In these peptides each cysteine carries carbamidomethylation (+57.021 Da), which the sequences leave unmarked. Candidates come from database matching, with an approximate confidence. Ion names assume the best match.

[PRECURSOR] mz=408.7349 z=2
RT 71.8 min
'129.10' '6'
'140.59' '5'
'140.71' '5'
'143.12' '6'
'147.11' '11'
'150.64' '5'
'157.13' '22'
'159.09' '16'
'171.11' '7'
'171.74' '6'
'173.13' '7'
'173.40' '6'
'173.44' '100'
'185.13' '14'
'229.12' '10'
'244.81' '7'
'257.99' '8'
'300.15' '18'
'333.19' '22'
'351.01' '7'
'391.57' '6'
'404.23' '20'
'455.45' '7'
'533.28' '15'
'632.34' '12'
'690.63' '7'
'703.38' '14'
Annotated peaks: 147.11: y1 +K | 333.19: y2 +W | 404.23: y3 +A | 533.28: y4 +E | 632.34: y5 +V | 703.38: y6 +A | 185.13: b2 +LA | 129.10: y1-H2O | 157.13: a2 | 300.15: internal AVE | 159.09: Imm-W
Call: LAVEAWK
Estimated probability: 99%
Theoretical neutral mass: 815.4541 Da
Bonds covered: 6 of 6
Protein match: Coiled-coil domain-containing protein 112 (Ccdc112, A0AUP1)
Location: 273-279
Neutral mass: 815.455 Da
Residues the ladder does not order: none

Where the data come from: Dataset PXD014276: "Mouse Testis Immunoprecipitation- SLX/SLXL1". The origin of the sample is Mus musculus. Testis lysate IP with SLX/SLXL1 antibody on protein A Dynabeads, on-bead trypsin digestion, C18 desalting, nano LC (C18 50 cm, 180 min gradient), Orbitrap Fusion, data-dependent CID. Recorded for this sample: material: testis lysate; treatment: SLX/SLXL1 antibody immunoprecipitation. Protein digestion was performed with trypsin. Acquired with HCD fragmentation.